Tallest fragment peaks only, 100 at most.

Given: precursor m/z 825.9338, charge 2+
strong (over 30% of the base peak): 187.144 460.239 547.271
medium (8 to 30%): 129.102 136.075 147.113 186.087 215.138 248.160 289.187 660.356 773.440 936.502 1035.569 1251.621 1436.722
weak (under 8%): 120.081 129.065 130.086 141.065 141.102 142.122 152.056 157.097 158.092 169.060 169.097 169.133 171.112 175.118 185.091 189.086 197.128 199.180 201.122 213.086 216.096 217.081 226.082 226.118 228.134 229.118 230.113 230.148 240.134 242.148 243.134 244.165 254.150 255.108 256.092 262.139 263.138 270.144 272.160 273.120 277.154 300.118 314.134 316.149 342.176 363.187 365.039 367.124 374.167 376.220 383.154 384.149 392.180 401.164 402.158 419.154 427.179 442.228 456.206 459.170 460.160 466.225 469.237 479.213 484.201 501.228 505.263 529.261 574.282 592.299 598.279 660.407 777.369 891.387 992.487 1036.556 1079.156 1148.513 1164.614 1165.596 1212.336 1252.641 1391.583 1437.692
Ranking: {"TIGQSEVYLISPDTK": "99%"}
Chemical formula: C73H119N17O26; Monoisotopic mass: 1649.8512 Da; Source protein: TBC1 domain family member 1 (TBC1D1, Q86TI0); Position in protein: 294-308; Organism: Homo sapiens; Measured neutral mass: 1649.853 Da; Order not shown by the fragments: T1-I2, Q4-S5
Marked peaks: 129.102 (y1-H2O) | 130.086 (y1-NH3) | 136.075 (immonium Y) | 147.113 (y1) | 157.097 (internal SP-CO) | 158.092 (internal GQ-CO) | 171.112 (internal IG) | 185.091 (internal SP) | 186.087 (internal GQ) | 187.144 (a2) | 189.086 (internal SE-CO) | 197.128 (b2-H2O) | 201.122 (internal IS) | 213.086 (internal PD) | 215.138 (b2) | 216.096 (internal QS) | 217.081 (internal SE) | 229.118 (internal EV) | 230.148 (y2-H2O) | 244.165 (a3) | 248.160 (y2) | 254.150 (b3-H2O) | 255.108 (internal GQS-H2O) | 263.138 (internal VY) | 272.160 (b3) | 273.120 (internal GQS) | 277.154 (internal YL) | 300.118 (internal SPD) | 314.134 (internal PDT) | 316.149 (internal SEV) | 363.187 (y3) | 376.220 (internal VYL) | 392.180 (internal EVY) | 401.164 (internal SPDT) | 442.228 (y4-H2O) | 460.239 (y4) | 469.237 (b5-H2O) | 479.213 (internal SEVY) | 505.263 (internal EVYL) | 529.261 (y5-H2O) | 547.271 (y5) | 598.279 (b6-H2O) | 660.356 (y6) | 773.440 (y7) | 936.502 (y8) | 1035.569 (y9) | 1164.614 (y10) | 1436.722 (y13)

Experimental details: The sample was prepared from Homo sapiens. Sample conditions: clinical group: histologically normal; time: adult; material: B cells; extract: basic reversed-phase peptide fractionation; method: basic reversed-phase fractionation, LTQ Orbitrap Elite; fraction: 08. The technique used to fragment the peptides was HCD.